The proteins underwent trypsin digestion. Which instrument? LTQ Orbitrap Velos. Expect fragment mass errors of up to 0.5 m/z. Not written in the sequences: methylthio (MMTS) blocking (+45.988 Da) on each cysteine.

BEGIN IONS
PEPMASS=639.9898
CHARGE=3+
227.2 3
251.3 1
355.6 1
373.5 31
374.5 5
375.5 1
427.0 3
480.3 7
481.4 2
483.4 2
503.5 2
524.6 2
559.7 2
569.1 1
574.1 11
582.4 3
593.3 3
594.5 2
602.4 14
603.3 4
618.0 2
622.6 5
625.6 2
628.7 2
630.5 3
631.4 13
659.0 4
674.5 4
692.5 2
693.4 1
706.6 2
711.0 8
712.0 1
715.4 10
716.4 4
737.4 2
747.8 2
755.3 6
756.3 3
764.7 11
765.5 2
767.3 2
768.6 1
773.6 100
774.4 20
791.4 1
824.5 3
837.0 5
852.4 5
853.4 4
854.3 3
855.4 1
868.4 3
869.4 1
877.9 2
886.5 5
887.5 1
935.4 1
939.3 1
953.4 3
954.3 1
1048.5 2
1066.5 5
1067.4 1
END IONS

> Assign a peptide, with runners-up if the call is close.
[Gln->pyro-Glu]-QSPSDKEVVLHINDPEK
How sure: firm

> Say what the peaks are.
b14²⁺ = 773.6 | y3 = 373.5 | b11²⁺ or y5 = 602.4 | y15³⁺ or y10-NH3²⁺ = 574.1 | b14-H2O²⁺ or b14-NH3²⁺ = 764.7 | y6 = 715.4 | y12²⁺ = 711.0 | b7 = 755.3 | y7 = 852.4 | b10 = 1066.5 | y3 M+1 = 374.5 | b16²⁺ = 886.5 | b12²⁺ = 659.0 | y7 M+1 = 853.4 | y6 M+1 = 716.4 | b11-H2O²⁺ = 593.3 | b9 = 953.4 | b7 M+1 = 756.3 | y10²⁺ = 582.4 | b10 M+1 = 1067.4 | b9 M+1 = 954.3

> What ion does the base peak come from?
m/z: 773.6 | Ion: b14²⁺ | Description: the first 14 residues (QSPSDKEVVLHIND), charge 2+

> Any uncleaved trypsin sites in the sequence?
The peptide has 1, after K6.

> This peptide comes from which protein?
Uncharacterized protein (BEMITA_LOCUS6249, A0A9P0G4T0), residues 41 to 57.